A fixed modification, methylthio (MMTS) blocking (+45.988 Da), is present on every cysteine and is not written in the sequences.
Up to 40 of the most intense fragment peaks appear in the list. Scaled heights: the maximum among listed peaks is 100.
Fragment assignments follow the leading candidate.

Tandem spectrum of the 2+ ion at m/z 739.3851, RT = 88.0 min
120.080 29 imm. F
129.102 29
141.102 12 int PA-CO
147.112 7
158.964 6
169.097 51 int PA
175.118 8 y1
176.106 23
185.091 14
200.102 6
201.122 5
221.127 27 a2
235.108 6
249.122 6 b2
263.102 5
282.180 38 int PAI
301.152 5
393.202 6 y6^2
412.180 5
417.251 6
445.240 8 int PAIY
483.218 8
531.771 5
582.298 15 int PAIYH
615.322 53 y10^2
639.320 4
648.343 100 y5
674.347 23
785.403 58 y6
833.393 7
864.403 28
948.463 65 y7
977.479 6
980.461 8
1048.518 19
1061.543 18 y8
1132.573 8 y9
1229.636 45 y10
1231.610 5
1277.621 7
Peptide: FTPAIYHPNVYR (prob. 99%)
Chemical formula: C71H100N18O17
Monoisotopic mass: 1476.7514 Da
Share of listed intensity explained: 70%
Bond coverage: 7 of 11
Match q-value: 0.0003
Protein: Ubiquitin-conjugating enzyme E2-34 kDa (CDC34, P14682)
Location: 79-90
Order taken from the database: F1-T2, P8-Y11

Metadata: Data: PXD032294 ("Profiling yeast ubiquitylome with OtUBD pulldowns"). Source species: Saccharomyces cerevisiae. Sample details: material: whole cell lysate, affinity pulldown eluate; medium: YPD; time: mid-exponential phase. Cleaved with trypsin. These spectra were measured on Q Exactive.